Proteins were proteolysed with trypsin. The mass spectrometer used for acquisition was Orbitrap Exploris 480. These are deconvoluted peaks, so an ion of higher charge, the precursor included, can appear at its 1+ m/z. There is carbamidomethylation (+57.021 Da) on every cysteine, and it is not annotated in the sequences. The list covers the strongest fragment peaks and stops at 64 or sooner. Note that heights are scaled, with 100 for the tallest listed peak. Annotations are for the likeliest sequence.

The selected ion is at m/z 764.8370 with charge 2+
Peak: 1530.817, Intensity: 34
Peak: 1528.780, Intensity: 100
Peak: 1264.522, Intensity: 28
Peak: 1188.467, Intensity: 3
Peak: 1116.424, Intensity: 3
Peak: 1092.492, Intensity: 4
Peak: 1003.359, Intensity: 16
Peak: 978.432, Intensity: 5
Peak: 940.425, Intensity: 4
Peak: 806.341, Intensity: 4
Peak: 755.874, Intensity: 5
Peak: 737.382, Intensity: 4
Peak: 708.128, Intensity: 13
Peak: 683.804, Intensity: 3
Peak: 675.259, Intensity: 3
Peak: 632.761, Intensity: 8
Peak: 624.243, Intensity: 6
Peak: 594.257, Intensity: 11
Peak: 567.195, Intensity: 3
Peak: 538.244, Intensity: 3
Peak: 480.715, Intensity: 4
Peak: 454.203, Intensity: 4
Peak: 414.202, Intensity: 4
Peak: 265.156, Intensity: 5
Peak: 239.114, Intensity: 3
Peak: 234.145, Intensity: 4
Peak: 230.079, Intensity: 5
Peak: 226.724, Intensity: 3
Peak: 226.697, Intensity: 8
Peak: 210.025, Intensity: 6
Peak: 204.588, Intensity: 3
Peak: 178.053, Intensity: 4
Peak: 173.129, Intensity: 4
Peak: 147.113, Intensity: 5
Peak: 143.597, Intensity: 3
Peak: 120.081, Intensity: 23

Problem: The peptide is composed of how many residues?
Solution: A total of 15 residues.

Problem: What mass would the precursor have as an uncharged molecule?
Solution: Neutral mass = 2 × (m/z − 1.00728) = 1527.659 Da.

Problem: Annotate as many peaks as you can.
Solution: 265.156 -> y2, 239.114 -> b2, 594.257 -> b6, 806.341 -> b8, 454.203 -> b9^2, 978.432 -> b10, 1092.492 -> b11, 1264.522 -> b13, 632.761 -> b13^2, 480.715 -> b10-18^2, 624.243 -> b13-17^2, 120.081 -> imm(F)

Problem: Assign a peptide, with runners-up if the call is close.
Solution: HTGPNSPDTANDGFV, near certain